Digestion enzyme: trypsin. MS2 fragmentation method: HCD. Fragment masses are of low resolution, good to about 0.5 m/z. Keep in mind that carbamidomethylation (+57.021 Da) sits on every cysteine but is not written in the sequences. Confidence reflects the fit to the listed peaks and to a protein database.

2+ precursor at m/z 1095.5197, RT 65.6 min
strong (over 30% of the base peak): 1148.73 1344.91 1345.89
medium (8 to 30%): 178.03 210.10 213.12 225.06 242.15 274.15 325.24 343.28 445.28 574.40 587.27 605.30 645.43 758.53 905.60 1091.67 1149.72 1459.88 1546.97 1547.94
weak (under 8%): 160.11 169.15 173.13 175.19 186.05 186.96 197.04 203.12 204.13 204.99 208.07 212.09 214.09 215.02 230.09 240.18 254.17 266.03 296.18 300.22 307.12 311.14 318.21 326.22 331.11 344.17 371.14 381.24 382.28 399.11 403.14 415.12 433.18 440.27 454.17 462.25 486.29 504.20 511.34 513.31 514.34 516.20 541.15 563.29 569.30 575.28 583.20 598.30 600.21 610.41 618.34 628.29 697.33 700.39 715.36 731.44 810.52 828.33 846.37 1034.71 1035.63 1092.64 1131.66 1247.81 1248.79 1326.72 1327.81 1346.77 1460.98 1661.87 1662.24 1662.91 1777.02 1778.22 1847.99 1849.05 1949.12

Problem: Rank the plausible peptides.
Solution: {"IQTADDSDPVGGEFLAEGGGVR": "99%"}

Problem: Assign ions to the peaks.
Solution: [(175.19, "y1"), (225.06, "b2-NH3"), (242.15, "b2"), (274.15, "y2"), (325.24, "b3-H2O"), (343.28, "b3"), (445.28, "y5"), (511.34, "b5-H2O"), (574.40, "y6"), (575.28, "y6 iso1"), (645.43, "y7"), (731.44, "b7"), (758.53, "y8"), (828.33, "b8-H2O"), (846.37, "b8"), (905.60, "y9"), (1034.71, "y10"), (1035.63, "y10 iso1"), (1091.67, "y11"), (1092.64, "y11 iso1"), (1131.66, "y12-NH3"), (1148.73, "y12"), (1149.72, "y12 iso1"), (1247.81, "y13"), (1248.79, "y13 iso1"), (1326.72, "y14-H2O"), (1327.81, "y14-NH3"), (1344.91, "y14"), (1345.89, "y14 iso1"), (1459.88, "y15"), (1460.98, "y15 iso1"), (1546.97, "y16"), (1547.94, "y16 iso1"), (1661.87, "y17"), (1777.02, "y18"), (1778.22, "y18 iso1"), (1847.99, "y19"), (1849.05, "y19 iso1"), (1949.12, "y20")]

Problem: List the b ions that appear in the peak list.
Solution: b2, b3, b7 and b8.